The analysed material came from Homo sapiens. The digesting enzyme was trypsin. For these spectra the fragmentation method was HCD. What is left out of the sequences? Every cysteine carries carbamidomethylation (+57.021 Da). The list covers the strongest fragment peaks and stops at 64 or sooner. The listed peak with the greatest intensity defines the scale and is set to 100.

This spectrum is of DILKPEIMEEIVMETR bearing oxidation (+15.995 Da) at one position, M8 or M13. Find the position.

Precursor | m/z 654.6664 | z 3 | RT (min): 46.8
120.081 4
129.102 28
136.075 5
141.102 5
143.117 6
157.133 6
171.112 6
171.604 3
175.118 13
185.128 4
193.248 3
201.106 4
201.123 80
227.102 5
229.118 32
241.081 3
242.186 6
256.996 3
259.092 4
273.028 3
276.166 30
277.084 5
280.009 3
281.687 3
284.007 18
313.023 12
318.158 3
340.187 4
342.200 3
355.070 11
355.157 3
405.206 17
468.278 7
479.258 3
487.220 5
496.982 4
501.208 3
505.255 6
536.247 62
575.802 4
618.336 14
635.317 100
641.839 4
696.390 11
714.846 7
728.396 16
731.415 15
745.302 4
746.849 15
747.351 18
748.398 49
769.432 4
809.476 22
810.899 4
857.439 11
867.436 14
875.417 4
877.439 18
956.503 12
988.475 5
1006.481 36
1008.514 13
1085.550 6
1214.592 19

M8, not M13, is consistent with y4 at 536.247, y5 at 635.317 and y6 at 748.398. The site turns out to be M8: DILKPEIM[Oxidation]EEIVMETR.

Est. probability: 0.99
Interpreted peaks:
ion	m/z
y1	175.118
a2	201.123
internal PE	227.102
b2	229.118
internal EE-H2O	241.081
internal LK	242.186
internal EE	259.092
y2	276.166
internal M[Oxidation]E	277.084
y5^2	318.158
b6-NH3^2	340.187
b3	342.200
y3	405.206
internal LKPE	468.278
internal PEIM[Oxidation]	487.220
y4	536.247
y5	635.317
b6	696.390
internal PEIM[Oxidation]EE	745.302
y12^2	746.849
y12^2+i	747.351
y6	748.398
b7	809.476
y13^2	810.899
y14^2	867.436
y7	877.439
b8	956.503
y8-H2O	988.475
y8	1006.481
b9	1085.550
b10	1214.592